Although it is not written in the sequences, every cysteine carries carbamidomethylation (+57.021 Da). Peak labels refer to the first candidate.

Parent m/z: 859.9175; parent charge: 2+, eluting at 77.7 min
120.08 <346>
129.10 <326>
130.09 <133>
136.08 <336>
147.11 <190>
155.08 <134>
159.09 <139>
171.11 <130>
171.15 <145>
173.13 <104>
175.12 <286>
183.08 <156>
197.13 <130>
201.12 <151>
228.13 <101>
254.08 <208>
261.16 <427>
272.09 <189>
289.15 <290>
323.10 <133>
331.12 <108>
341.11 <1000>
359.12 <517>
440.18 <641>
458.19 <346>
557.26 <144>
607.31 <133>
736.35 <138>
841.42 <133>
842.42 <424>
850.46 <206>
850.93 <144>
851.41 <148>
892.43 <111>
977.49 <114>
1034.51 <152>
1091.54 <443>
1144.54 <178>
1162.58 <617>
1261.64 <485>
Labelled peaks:
* 129.10 = y1-H2O
* 130.09 = y1-NH3
* 147.11 = y1
* 171.11 = internal VA
* 173.13 = internal LS-CO
* 201.12 = internal LS
* 228.13 = internal VAG
* 254.08 = b2-H2O
* 272.09 = b2
* 331.12 = a3
* 341.11 = b3-H2O
* 359.12 = b3
* 440.18 = b4-H2O
* 458.19 = b4
* 557.26 = b5
* 607.31 = y5
* 736.35 = y6
* 851.41 = precursor-NH3²⁺
* 977.49 = y9
* 1034.51 = y10
* 1091.54 = y11
* 1162.58 = y12
* 1261.64 = y13
Proposed sequence: [Acetyl]-NDSVVAGGGAIEMELSK (confidence 85%)
Chemical formula: C71H119N19O28S
Error: +0.7 ppm
Intensity explained: 64%
Bond coverage: 10 of 16
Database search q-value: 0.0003
Source protein: T-complex protein 1 subunit eta (Cct7, P80313)
Position in protein: 402-418
Organism: Mus musculus
Measured neutral mass: 1717.820 Da
Residues the ladder does not order: N1-D2, G9-I11, M13-S16

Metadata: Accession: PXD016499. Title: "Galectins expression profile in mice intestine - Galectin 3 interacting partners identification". The sample originates from Mus musculus. Sample conditions: strain: C57BL/6; material: jejunum enterocytes. enzyme=trypsin. Fragmentation method: HCD.